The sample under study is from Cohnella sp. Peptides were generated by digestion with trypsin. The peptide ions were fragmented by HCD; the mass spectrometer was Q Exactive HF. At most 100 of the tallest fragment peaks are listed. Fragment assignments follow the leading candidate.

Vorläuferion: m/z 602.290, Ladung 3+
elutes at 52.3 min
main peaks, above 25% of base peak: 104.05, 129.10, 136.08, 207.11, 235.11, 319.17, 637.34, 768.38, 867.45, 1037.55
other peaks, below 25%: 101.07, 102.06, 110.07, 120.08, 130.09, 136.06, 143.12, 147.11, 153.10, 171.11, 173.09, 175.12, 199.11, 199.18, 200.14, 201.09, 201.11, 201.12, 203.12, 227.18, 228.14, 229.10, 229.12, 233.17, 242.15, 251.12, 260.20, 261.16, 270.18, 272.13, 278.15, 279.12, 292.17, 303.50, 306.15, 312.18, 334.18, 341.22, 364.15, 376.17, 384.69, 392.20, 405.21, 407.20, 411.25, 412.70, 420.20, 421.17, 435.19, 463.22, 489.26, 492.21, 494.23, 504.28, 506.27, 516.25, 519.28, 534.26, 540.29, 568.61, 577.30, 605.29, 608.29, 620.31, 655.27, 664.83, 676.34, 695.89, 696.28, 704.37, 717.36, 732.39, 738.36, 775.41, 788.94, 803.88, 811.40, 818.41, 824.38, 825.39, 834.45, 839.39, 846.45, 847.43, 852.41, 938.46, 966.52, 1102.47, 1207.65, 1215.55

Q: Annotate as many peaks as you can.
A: {"147.11": "y1 +K", "278.15": "y2 +M", "407.20": "y3 +E", "696.28": "y6 +SSD", "824.38": "y7 +K", "412.70": "y7++", "494.23": "y8++ +Y", "1102.47": "y9 +D", "1215.55": "y10 +L", "608.29": "y10++", "664.83": "y11++ +L", "738.36": "y12++ +F", "803.88": "y13++ +M", "852.41": "y14++ +P", "568.61": "y14+++", "199.11": "b2 +TP", "818.41": "b7", "129.10": "y1-H2O", "130.09": "y1-NH3", "171.11": "a2", "376.17": "int PMF", "392.20": "int MFL", "489.26": "int PMFL", "717.36": "int PMFLLD", "102.06": "Imm-E", "104.05": "Imm-M", "120.08": "Imm-F", "136.08": "Imm-Y"}

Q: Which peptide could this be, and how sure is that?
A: TPMFLLDYKSSDEMK [secure]